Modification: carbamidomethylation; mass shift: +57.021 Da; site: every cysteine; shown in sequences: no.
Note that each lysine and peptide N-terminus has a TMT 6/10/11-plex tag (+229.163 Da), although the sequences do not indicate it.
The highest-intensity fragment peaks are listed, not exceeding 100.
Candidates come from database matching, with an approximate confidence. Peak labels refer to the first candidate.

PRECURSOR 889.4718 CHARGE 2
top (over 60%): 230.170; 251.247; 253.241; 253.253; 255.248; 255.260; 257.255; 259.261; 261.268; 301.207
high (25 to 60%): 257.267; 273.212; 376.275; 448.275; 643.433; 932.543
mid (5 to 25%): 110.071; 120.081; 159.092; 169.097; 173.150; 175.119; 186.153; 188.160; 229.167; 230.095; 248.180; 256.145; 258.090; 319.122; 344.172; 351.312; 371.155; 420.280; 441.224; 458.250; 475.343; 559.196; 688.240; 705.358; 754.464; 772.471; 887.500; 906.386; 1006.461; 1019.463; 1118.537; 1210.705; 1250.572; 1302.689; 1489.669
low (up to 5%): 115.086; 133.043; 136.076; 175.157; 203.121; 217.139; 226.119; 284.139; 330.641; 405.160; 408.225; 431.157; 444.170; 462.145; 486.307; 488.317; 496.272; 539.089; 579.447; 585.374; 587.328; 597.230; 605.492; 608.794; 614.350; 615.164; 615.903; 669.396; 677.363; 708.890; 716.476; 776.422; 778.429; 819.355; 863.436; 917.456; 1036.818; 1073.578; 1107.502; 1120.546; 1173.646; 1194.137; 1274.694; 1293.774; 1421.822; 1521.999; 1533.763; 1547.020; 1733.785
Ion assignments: 120.08 = imm(F) | 133.04 = imm(C(cam)) | 159.09 = imm(W) | 230.17 = cleaved tag | 273.21 = a1 | 301.21 = b1 | 376.28 = y1 | 405.16 = int(FPC) | 420.28 = a2 | 431.16 = int(WDE) | 444.17 = int(PCW) | 448.28 = b2 | 462.15 = int(CWD) | 475.34 = y2 | 559.20 = int(PCWD) | 608.79 = y8-NH3^2 | 643.43 = y4 | 677.36 = a4 | 688.24 = int(PCWDE) | 705.36 = b4 | 754.46 = y5-H2O | 772.47 = y5 | 887.50 = y6 | 1006.46 = b6 | 1073.58 = y7
Best hit: AFPCWDEPAVK (confidence 99%)
Modified residues: only the fixed ones
Backbone bonds with an ion: 8 of 10
Source protein: Aminopeptidase (MGAL_10B019629, A0A8B6D196)
Residues: 214-224
Taxon: Mytilus galloprovincialis
Order not shown by the fragments: P3-C4, P8-A9

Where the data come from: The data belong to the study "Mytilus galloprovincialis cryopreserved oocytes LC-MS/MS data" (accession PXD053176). The sample was obtained from Mytilus galloprovincialis. Experimental condition: material: oocytes; multiplexed conditions: seawater control, DMSO 1.5 M, ethylene glycol 1.5 M, each cryoprotectant with flash freezing or monitored slow freezing; fraction: 5. Protease: trypsin. For these measurements the instrument was LTQ Orbitrap Elite.